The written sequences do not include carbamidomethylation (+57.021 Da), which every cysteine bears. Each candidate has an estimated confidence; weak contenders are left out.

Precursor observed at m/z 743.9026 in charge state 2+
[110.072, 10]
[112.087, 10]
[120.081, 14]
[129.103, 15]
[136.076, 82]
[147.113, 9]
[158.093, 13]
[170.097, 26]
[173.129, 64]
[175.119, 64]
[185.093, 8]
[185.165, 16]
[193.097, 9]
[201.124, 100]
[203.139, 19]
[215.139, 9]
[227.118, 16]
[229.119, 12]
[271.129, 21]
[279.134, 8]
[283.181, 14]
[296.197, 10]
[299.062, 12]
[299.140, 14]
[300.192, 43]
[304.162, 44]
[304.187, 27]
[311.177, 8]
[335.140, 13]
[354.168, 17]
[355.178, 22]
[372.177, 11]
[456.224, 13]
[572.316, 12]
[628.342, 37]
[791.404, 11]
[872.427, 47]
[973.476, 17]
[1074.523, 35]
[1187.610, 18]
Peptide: SIVLTTPWIGDER, very high, 99%
Modified residues: none; Mass error: +5.3 ppm; Matched intensity: 49%; Backbone bonds with an ion: 7 of 12; Protein match: HHIP like 2 (HHIPL2, F6TAH8); Precursor neutral mass: 1485.791 Da; Order not shown by the fragments: S1-I2, P7-D11
Peak assignments:
[110.072, 10] = ?
[112.087, 10] = imm(R-NH3)
[120.081, 14] = ?
[129.103, 15] = ?
[136.076, 82] = ?
[147.113, 9] = ?
[158.093, 13] = y1-NH3
[170.097, 26] = ?
[173.129, 64] = a2
[175.119, 64] = y1
[185.093, 8] = ?
[185.165, 16] = ?
[193.097, 9] = ?
[201.124, 100] = b2
[203.139, 19] = ?
[215.139, 9] = int. LT
[227.118, 16] = ?
[229.119, 12] = ?
[271.129, 21] = ?
[279.134, 8] = ?
[283.181, 14] = ?
[296.197, 10] = ?
[299.062, 12] = ?
[299.140, 14] = ?
[300.192, 43] = b3
[304.162, 44] = y2
[304.187, 27] = ?
[311.177, 8] = ?
[335.140, 13] = ?
[354.168, 17] = ?
[355.178, 22] = ?
[372.177, 11] = ?
[456.224, 13] = ?
[572.316, 12] = ?
[628.342, 37] = ?
[791.404, 11] = ?
[872.427, 47] = y7
[973.476, 17] = y8
[1074.523, 35] = y9
[1187.610, 18] = y10

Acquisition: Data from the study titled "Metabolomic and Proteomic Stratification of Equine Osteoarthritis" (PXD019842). The sample analysed here came from Equus caballus. The sample: material: synovial fluid; extract: ProteoMiner depleted. The protein sample was treated with trypsin for digestion. Tandem mass spectra were obtained on Q Exactive.